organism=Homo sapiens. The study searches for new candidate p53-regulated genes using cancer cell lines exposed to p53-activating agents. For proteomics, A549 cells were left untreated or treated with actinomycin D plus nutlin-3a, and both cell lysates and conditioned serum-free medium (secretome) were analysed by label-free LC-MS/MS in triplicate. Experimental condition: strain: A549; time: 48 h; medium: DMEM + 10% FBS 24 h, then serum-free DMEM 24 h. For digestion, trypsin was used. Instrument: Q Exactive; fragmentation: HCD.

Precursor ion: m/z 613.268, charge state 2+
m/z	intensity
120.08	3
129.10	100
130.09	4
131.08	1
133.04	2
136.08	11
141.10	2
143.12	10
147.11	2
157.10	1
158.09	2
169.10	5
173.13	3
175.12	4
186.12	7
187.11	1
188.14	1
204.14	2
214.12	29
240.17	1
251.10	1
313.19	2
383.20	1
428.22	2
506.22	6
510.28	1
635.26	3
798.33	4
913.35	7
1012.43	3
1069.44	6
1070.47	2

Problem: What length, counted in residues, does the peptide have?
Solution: Number of residues: 11.

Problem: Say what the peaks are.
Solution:
- y1 +R, 175.12
- y5, 506.22
- y6 +E, 635.26
- y7 +Y, 798.33
- y8 +D, 913.35
- y9 +V, 1012.43
- y10 +G, 1069.44
- b1 +[Carbamidomethyl]-V, 157.10
- b2 +G, 214.12
- b3 +V, 313.19
- b4 +D, 428.22
- y1-NH3, 158.09
- a1, 129.10
- a2, 186.12
- Imm-C(cam), 133.04
- Imm-Y, 136.08

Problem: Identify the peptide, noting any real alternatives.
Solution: [Carbamidomethyl]-VGVDYEGGGC[Carbamidomethyl]R
ID confidence: 85%
Lower-ranked matches: other, 15%